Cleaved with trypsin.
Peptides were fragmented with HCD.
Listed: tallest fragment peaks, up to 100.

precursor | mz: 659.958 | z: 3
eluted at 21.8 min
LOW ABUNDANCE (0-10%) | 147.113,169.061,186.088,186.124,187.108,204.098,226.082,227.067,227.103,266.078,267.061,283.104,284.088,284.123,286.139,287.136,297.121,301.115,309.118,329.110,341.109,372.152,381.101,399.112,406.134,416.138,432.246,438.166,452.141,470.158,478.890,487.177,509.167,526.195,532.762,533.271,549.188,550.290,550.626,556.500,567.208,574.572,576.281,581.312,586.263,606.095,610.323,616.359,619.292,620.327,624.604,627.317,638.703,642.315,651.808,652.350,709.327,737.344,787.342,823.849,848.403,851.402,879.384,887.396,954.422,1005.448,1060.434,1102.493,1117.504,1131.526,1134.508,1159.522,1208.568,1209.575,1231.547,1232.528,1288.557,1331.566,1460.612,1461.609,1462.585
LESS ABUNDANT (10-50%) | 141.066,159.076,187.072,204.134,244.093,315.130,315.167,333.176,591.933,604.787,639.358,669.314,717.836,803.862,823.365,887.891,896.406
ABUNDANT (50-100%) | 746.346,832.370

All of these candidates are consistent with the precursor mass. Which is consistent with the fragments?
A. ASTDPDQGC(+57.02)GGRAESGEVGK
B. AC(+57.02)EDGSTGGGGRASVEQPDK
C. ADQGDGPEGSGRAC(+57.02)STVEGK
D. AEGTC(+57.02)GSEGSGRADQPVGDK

Answer: C
Per candidate, the matched b and y ions number 4 for A, 1 for B, 20 for C and 1 for D.

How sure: 99%
Ion assignments: 147.113 [y1], 204.134 [y2], 333.176 [y3], 432.246 [y4], 620.327 [y6], 851.402 [y8], 532.762 [y10^2+], 576.281 [y11^2+], 1208.568 [y12], 604.787 [y12^2+], 669.314 [y13^2+], 717.836 [y14^2+], 746.346 [y15^2+], 803.862 [y16^2+], 832.370 [y17^2+], 896.406 [y18^2+], 187.072 [b2], 315.130 [b3], 372.152 [b4], 487.177 [b5], 186.124 [y2-18], 187.108 [y2-17], 315.167 [y3-18], 1134.508 [y11-17], 709.327 [y14-17^2+], 737.344 [y15-18^2+], 823.365 [y17-18^2+], 823.849 [y17-17^2+], 887.396 [y18-18^2+], 887.891 [y18-17^2+], 169.061 [b2-18], 297.121 [b3-18], 470.158 [b5-17], 526.195 [b6-18], 159.076 [a2], 287.136 [a3], 186.088 [QG internal], 227.103 [PE internal], 244.093 [DQ internal], 284.123 [GPE internal], 286.139 [VEG internal], 301.115 [DQG internal], 416.138 [DQGD internal]